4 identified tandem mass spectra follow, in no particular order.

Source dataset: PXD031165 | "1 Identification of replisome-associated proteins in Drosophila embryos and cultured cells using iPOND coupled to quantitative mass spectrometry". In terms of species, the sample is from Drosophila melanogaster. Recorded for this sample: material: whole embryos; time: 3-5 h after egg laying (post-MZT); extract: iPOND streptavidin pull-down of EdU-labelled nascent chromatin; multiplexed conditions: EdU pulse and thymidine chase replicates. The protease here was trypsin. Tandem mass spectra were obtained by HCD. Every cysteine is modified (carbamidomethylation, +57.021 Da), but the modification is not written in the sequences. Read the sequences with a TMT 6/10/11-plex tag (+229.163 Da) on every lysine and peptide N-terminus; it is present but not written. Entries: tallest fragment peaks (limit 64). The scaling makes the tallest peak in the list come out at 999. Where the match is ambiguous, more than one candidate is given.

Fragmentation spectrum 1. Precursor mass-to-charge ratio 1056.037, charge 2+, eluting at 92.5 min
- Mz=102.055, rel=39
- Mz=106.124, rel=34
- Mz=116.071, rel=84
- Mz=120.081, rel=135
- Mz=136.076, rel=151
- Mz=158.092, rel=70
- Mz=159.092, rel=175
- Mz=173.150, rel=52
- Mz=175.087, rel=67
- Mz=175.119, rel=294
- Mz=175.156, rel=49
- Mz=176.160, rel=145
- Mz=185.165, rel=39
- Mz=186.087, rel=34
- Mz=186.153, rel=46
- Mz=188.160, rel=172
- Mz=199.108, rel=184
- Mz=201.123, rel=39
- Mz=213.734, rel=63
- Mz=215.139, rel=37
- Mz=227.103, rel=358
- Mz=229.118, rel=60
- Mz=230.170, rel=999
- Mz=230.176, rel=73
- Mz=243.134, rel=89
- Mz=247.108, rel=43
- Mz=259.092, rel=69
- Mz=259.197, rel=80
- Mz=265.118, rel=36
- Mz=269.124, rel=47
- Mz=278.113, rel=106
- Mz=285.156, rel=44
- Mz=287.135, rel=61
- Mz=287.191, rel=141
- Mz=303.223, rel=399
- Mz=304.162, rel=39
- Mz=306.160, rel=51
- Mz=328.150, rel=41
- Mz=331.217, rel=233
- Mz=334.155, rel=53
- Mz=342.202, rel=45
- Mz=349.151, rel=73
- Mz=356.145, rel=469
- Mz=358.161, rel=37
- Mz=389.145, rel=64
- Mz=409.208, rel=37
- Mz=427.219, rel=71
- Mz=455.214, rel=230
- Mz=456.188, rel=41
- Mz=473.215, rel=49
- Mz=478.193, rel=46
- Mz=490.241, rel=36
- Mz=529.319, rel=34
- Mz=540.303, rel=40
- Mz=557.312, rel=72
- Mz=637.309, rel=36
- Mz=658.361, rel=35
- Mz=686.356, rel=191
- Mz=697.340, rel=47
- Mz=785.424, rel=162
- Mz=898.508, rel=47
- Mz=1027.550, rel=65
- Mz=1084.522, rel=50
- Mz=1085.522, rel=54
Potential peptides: {"TPEEVIEYNAVFWER": "99%"}
PTMs: only the fixed ones
Calculated monoisotopic mass: 2110.0574 Da
Intensity explained: 63%
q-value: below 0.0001
From protein: Chromatin-remodeling complex ATPase chain Iswi (Iswi, Q24368)
Position in protein: 831-845
Precursor neutral mass: 2110.059 Da
Stretches of unproven order: P2-E3, Y8-V11
Peak annotations:
- Mz=102.055, rel=39, ann=immonium E
- Mz=106.124, rel=34, ann=?
- Mz=116.071, rel=84, ann=?
- Mz=120.081, rel=135, ann=immonium F
- Mz=136.076, rel=151, ann=immonium Y
- Mz=158.092, rel=70, ann=y1-NH3
- Mz=159.092, rel=175, ann=immonium W
- Mz=173.150, rel=52, ann=?
- Mz=175.087, rel=67, ann=?
- Mz=175.119, rel=294, ann=y1
- Mz=175.156, rel=49, ann=?
- Mz=176.160, rel=145, ann=?
- Mz=185.165, rel=39, ann=?
- Mz=186.087, rel=34, ann=?
- Mz=186.153, rel=46, ann=?
- Mz=188.160, rel=172, ann=?
- Mz=199.108, rel=184, ann=?
- Mz=201.123, rel=39, ann=?
- Mz=213.734, rel=63, ann=?
- Mz=215.139, rel=37, ann=?
- Mz=227.103, rel=358, ann=?
- Mz=229.118, rel=60, ann=?
- Mz=230.170, rel=999, ann=whole tag
- Mz=230.176, rel=73, ann=?
- Mz=243.134, rel=89, ann=?
- Mz=247.108, rel=43, ann=?
- Mz=259.092, rel=69, ann=?
- Mz=259.197, rel=80, ann=?
- Mz=265.118, rel=36, ann=?
- Mz=269.124, rel=47, ann=?
- Mz=278.113, rel=106, ann=?
- Mz=285.156, rel=44, ann=internal-NAV
- Mz=287.135, rel=61, ann=y2-NH3
- Mz=287.191, rel=141, ann=?
- Mz=303.223, rel=399, ann=a1
- Mz=304.162, rel=39, ann=y2
- Mz=306.160, rel=51, ann=?
- Mz=328.150, rel=41, ann=?
- Mz=331.217, rel=233, ann=b1
- Mz=334.155, rel=53, ann=?
- Mz=342.202, rel=45, ann=internal-EVI
- Mz=349.151, rel=73, ann=internal-YNA
- Mz=356.145, rel=469, ann=internal-PEE
- Mz=358.161, rel=37, ann=internal-EEV
- Mz=389.145, rel=64, ann=?
- Mz=409.208, rel=37, ann=?
- Mz=427.219, rel=71, ann=?
- Mz=455.214, rel=230, ann=internal-PEEV
- Mz=456.188, rel=41, ann=?
- Mz=473.215, rel=49, ann=y3-NH3
- Mz=478.193, rel=46, ann=internal-EYNA
- Mz=490.241, rel=36, ann=y3
- Mz=529.319, rel=34, ann=a3
- Mz=540.303, rel=40, ann=?
- Mz=557.312, rel=72, ann=b3
- Mz=637.309, rel=36, ann=y4
- Mz=658.361, rel=35, ann=a4
- Mz=686.356, rel=191, ann=b4
- Mz=697.340, rel=47, ann=internal-PEEVIE
- Mz=785.424, rel=162, ann=b5
- Mz=898.508, rel=47, ann=b6
- Mz=1027.550, rel=65, ann=b7
- Mz=1084.522, rel=50, ann=y8
- Mz=1085.522, rel=54, ann=y8 isotope

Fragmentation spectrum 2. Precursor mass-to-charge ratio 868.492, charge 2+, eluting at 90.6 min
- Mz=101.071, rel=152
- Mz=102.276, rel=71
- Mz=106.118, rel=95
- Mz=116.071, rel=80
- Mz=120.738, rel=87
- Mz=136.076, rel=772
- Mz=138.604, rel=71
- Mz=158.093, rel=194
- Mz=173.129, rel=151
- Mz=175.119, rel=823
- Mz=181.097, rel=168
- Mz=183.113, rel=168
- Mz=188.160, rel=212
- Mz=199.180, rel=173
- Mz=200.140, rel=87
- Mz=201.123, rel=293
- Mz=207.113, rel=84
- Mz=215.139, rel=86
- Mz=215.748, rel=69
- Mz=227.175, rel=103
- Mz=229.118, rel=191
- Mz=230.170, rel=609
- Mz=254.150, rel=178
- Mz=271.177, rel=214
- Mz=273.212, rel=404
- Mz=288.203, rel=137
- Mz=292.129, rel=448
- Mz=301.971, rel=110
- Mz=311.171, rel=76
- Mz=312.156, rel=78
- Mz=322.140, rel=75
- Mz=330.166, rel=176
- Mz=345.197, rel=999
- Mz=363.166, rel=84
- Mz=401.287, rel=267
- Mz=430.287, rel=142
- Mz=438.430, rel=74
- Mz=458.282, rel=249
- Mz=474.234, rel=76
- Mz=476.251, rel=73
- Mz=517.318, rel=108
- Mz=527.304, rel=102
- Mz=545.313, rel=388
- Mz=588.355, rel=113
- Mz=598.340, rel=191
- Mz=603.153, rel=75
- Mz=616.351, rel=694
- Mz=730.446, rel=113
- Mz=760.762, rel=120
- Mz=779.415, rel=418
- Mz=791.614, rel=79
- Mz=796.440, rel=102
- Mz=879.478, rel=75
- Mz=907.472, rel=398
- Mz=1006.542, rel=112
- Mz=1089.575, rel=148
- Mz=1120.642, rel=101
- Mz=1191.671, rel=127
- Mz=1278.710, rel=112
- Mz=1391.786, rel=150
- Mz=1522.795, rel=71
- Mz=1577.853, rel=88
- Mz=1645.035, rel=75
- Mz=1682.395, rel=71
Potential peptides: {"DLSAYQVTVELLR": "99%"}
PTMs: only the fixed ones
Calculated monoisotopic mass: 1734.9719 Da
Intensity explained: 78%
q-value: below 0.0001
From protein: LD21269p (Dmel\CG7182, Q9VSI1)
Position in protein: 124-136
Precursor neutral mass: 1734.969 Da
Stretches of unproven order: T8-E10
Peak annotations:
- Mz=101.071, rel=152, ann=immonium Q
- Mz=102.276, rel=71, ann=?
- Mz=106.118, rel=95, ann=?
- Mz=116.071, rel=80, ann=?
- Mz=120.738, rel=87, ann=?
- Mz=136.076, rel=772, ann=immonium Y
- Mz=138.604, rel=71, ann=?
- Mz=158.093, rel=194, ann=y1-NH3
- Mz=173.129, rel=151, ann=internal-LS-CO
- Mz=175.119, rel=823, ann=y1
- Mz=181.097, rel=168, ann=?
- Mz=183.113, rel=168, ann=internal-LS-H2O
- Mz=188.160, rel=212, ann=?
- Mz=199.180, rel=173, ann=internal-LL-CO
- Mz=200.140, rel=87, ann=?
- Mz=201.123, rel=293, ann=internal-LS
- Mz=207.113, rel=84, ann=?
- Mz=215.139, rel=86, ann=?
- Mz=215.748, rel=69, ann=?
- Mz=227.175, rel=103, ann=internal-LL
- Mz=229.118, rel=191, ann=internal-VE
- Mz=230.170, rel=609, ann=whole tag
- Mz=254.150, rel=178, ann=?
- Mz=271.177, rel=214, ann=y2-NH3
- Mz=273.212, rel=404, ann=?
- Mz=288.203, rel=137, ann=y2
- Mz=292.129, rel=448, ann=internal-YQ
- Mz=301.971, rel=110, ann=?
- Mz=311.171, rel=76, ann=?
- Mz=312.156, rel=78, ann=internal-TVE-H2O
- Mz=322.140, rel=75, ann=internal-SAY
- Mz=330.166, rel=176, ann=internal-TVE
- Mz=345.197, rel=999, ann=b1
- Mz=363.166, rel=84, ann=internal-AYQ
- Mz=401.287, rel=267, ann=y3
- Mz=430.287, rel=142, ann=a2
- Mz=438.430, rel=74, ann=?
- Mz=458.282, rel=249, ann=b2
- Mz=474.234, rel=76, ann=?
- Mz=476.251, rel=73, ann=?
- Mz=517.318, rel=108, ann=a3
- Mz=527.304, rel=102, ann=b3-H2O
- Mz=545.313, rel=388, ann=b3
- Mz=588.355, rel=113, ann=a4
- Mz=598.340, rel=191, ann=b4-H2O
- Mz=603.153, rel=75, ann=?
- Mz=616.351, rel=694, ann=b4
- Mz=730.446, rel=113, ann=y6
- Mz=760.762, rel=120, ann=?
- Mz=779.415, rel=418, ann=b5
- Mz=791.614, rel=79, ann=?
- Mz=796.440, rel=102, ann=?
- Mz=879.478, rel=75, ann=a6
- Mz=907.472, rel=398, ann=b6
- Mz=1006.542, rel=112, ann=b7
- Mz=1089.575, rel=148, ann=b8-H2O
- Mz=1120.642, rel=101, ann=y9
- Mz=1191.671, rel=127, ann=y10
- Mz=1278.710, rel=112, ann=y11
- Mz=1391.786, rel=150, ann=y12
- Mz=1522.795, rel=71, ann=?
- Mz=1577.853, rel=88, ann=?
- Mz=1645.035, rel=75, ann=?
- Mz=1682.395, rel=71, ann=?

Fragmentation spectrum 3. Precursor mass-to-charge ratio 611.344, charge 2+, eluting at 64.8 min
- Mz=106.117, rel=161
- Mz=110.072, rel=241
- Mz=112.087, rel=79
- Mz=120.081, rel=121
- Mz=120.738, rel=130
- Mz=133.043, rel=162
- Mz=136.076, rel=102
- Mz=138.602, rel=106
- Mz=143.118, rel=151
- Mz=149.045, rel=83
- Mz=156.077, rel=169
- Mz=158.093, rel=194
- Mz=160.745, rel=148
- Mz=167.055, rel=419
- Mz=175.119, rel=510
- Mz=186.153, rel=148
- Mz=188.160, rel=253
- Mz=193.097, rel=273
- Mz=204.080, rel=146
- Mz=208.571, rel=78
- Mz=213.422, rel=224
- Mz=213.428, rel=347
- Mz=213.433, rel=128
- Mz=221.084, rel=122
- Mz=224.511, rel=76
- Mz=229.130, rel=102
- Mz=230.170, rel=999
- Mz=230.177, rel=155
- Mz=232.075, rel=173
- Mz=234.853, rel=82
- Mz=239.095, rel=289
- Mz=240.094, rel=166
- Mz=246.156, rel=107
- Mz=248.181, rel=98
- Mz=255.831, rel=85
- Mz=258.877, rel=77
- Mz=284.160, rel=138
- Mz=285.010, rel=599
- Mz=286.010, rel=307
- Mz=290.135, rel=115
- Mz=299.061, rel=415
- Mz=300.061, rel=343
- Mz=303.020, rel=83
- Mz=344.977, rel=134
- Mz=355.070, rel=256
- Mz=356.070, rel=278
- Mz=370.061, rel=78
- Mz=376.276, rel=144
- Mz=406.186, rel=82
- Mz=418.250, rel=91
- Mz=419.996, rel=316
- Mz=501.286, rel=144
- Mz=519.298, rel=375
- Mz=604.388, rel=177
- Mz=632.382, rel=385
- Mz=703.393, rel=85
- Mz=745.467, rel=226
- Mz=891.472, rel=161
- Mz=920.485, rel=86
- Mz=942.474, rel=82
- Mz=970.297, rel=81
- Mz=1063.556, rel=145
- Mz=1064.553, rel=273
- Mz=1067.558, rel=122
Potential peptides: {"TSTILACAR": "99%"}
PTMs: only the fixed ones
Calculated monoisotopic mass: 1220.6750 Da
Intensity explained: 31%
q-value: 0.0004
From protein: Activator 1 subunit 5 (RfC3, Q9VKW3)
Position in protein: 58-66
Precursor neutral mass: 1220.673 Da
Stretches of unproven order: none
Peak annotations:
- Mz=106.117, rel=161, ann=?
- Mz=110.072, rel=241, ann=?
- Mz=112.087, rel=79, ann=immonium R-NH3
- Mz=120.081, rel=121, ann=?
- Mz=120.738, rel=130, ann=?
- Mz=133.043, rel=162, ann=immonium C(cam)
- Mz=136.076, rel=102, ann=?
- Mz=138.602, rel=106, ann=?
- Mz=143.118, rel=151, ann=?
- Mz=149.045, rel=83, ann=?
- Mz=156.077, rel=169, ann=?
- Mz=158.093, rel=194, ann=y1-NH3
- Mz=160.745, rel=148, ann=?
- Mz=167.055, rel=419, ann=?
- Mz=175.119, rel=510, ann=y1
- Mz=186.153, rel=148, ann=?
- Mz=188.160, rel=253, ann=?
- Mz=193.097, rel=273, ann=?
- Mz=204.080, rel=146, ann=?
- Mz=208.571, rel=78, ann=?
- Mz=213.422, rel=224, ann=?
- Mz=213.428, rel=347, ann=?
- Mz=213.433, rel=128, ann=?
- Mz=221.084, rel=122, ann=?
- Mz=224.511, rel=76, ann=?
- Mz=229.130, rel=102, ann=y2-NH3
- Mz=230.170, rel=999, ann=whole tag
- Mz=230.177, rel=155, ann=?
- Mz=232.075, rel=173, ann=?
- Mz=234.853, rel=82, ann=?
- Mz=239.095, rel=289, ann=?
- Mz=240.094, rel=166, ann=?
- Mz=246.156, rel=107, ann=y2
- Mz=248.181, rel=98, ann=?
- Mz=255.831, rel=85, ann=?
- Mz=258.877, rel=77, ann=?
- Mz=284.160, rel=138, ann=?
- Mz=285.010, rel=599, ann=?
- Mz=286.010, rel=307, ann=?
- Mz=290.135, rel=115, ann=?
- Mz=299.061, rel=415, ann=?
- Mz=300.061, rel=343, ann=?
- Mz=303.020, rel=83, ann=?
- Mz=344.977, rel=134, ann=?
- Mz=355.070, rel=256, ann=?
- Mz=356.070, rel=278, ann=?
- Mz=370.061, rel=78, ann=?
- Mz=376.276, rel=144, ann=?
- Mz=406.186, rel=82, ann=y3
- Mz=418.250, rel=91, ann=b2
- Mz=419.996, rel=316, ann=?
- Mz=501.286, rel=144, ann=b3-H2O
- Mz=519.298, rel=375, ann=b3
- Mz=604.388, rel=177, ann=a4
- Mz=632.382, rel=385, ann=b4
- Mz=703.393, rel=85, ann=y6
- Mz=745.467, rel=226, ann=b5
- Mz=891.472, rel=161, ann=y8
- Mz=920.485, rel=86, ann=?
- Mz=942.474, rel=82, ann=?
- Mz=970.297, rel=81, ann=?
- Mz=1063.556, rel=145, ann=?
- Mz=1064.553, rel=273, ann=?
- Mz=1067.558, rel=122, ann=?

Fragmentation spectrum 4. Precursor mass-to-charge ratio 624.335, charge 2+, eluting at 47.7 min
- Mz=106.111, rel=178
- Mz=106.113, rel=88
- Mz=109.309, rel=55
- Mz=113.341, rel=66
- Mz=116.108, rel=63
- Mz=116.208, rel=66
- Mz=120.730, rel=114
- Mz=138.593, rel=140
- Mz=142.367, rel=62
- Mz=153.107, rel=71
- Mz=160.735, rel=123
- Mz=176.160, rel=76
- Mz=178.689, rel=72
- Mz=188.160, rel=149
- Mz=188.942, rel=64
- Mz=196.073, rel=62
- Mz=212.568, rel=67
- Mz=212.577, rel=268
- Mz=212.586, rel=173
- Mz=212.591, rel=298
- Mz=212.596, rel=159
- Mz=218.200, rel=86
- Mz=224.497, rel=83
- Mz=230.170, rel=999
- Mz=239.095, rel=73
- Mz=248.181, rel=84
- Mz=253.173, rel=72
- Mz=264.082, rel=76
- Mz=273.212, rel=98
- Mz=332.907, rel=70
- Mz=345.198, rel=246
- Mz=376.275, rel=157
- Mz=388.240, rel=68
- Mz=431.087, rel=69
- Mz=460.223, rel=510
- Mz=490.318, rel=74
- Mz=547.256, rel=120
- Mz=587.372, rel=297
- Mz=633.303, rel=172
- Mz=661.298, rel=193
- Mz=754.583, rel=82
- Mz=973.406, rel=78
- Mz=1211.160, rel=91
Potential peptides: {"DDSNPNK": "99%"}
PTMs: only the fixed ones
Calculated monoisotopic mass: 1246.6559 Da
Intensity explained: 45%
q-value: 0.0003
From protein: Aspartate aminotransferase, cytoplasmic (Got1, Q8IHB4)
Position in protein: 56-62
Precursor neutral mass: 1246.655 Da
Stretches of unproven order: none
Peak annotations:
- Mz=106.111, rel=178, ann=?
- Mz=106.113, rel=88, ann=?
- Mz=109.309, rel=55, ann=?
- Mz=113.341, rel=66, ann=?
- Mz=116.108, rel=63, ann=?
- Mz=116.208, rel=66, ann=?
- Mz=120.730, rel=114, ann=?
- Mz=138.593, rel=140, ann=?
- Mz=142.367, rel=62, ann=?
- Mz=153.107, rel=71, ann=?
- Mz=160.735, rel=123, ann=?
- Mz=176.160, rel=76, ann=?
- Mz=178.689, rel=72, ann=?
- Mz=188.160, rel=149, ann=?
- Mz=188.942, rel=64, ann=?
- Mz=196.073, rel=62, ann=?
- Mz=212.568, rel=67, ann=?
- Mz=212.577, rel=268, ann=?
- Mz=212.586, rel=173, ann=?
- Mz=212.591, rel=298, ann=?
- Mz=212.596, rel=159, ann=?
- Mz=218.200, rel=86, ann=?
- Mz=224.497, rel=83, ann=?
- Mz=230.170, rel=999, ann=whole tag
- Mz=239.095, rel=73, ann=?
- Mz=248.181, rel=84, ann=?
- Mz=253.173, rel=72, ann=?
- Mz=264.082, rel=76, ann=?
- Mz=273.212, rel=98, ann=?
- Mz=332.907, rel=70, ann=?
- Mz=345.198, rel=246, ann=b1
- Mz=376.275, rel=157, ann=y1
- Mz=388.240, rel=68, ann=?
- Mz=431.087, rel=69, ann=?
- Mz=460.223, rel=510, ann=b2
- Mz=490.318, rel=74, ann=y2
- Mz=547.256, rel=120, ann=b3
- Mz=587.372, rel=297, ann=y3
- Mz=633.303, rel=172, ann=a4
- Mz=661.298, rel=193, ann=b4
- Mz=754.583, rel=82, ann=?
- Mz=973.406, rel=78, ann=?
- Mz=1211.160, rel=91, ann=?